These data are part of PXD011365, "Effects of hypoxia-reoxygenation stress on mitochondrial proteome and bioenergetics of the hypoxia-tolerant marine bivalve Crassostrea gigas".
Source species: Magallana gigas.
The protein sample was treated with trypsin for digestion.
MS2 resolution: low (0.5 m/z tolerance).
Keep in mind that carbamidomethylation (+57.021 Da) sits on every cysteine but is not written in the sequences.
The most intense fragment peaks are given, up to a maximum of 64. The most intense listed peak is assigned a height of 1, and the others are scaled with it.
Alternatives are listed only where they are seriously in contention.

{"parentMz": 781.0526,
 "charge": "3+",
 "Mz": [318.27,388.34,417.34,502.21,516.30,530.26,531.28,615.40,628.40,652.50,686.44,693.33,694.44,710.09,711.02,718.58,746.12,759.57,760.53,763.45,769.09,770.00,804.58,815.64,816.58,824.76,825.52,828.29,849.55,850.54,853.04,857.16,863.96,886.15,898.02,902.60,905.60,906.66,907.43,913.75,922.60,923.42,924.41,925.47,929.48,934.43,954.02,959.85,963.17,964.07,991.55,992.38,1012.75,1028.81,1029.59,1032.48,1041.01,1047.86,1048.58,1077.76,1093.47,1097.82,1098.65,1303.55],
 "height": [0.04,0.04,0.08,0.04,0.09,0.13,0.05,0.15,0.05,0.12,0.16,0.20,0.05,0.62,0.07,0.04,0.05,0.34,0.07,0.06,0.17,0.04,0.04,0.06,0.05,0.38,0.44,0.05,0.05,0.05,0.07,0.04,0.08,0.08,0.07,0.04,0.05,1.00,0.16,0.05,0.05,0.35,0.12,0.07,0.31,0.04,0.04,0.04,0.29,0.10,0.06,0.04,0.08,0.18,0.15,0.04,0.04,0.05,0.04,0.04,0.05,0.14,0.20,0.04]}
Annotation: 388.34 (y(3)), 516.30 (y(4)), 615.40 (y(5)), 686.44 (y(6)), 849.55 (y(7)), 1093.47 (y(9)), 652.50 (y(11)^2), 710.09 (y(12)^2), 759.57 (y(13)^2), 824.76 (y(14)^2), 906.66 (y(15)^2), 963.17 (y(16)^2), 1012.75 (y(17)^2), 530.26 (b(5)), 693.33 (b(6)), 923.42 (b(8)), 863.96 (b(15)^2), 1097.82 (b(19)^2), 1032.48 (b(18)-H2O^2), 531.28 (b(5) iso1), 694.44 (b(6) iso1), 924.41 (b(8) iso1)
Likeliest peptide: GMEVIYMVDPIDEYAVQQLK - 99%
PTMs: none | Molecular formula: C105H165N23O33S2 | Precursor mass error: -0.9 ppm | Backbone bonds with an ion: 14 of 19 | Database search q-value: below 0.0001 | Observed mass: 2340.136 Da | Residues the ladder does not order: G1-E3, P10-I11, D12-E13, Q18-L19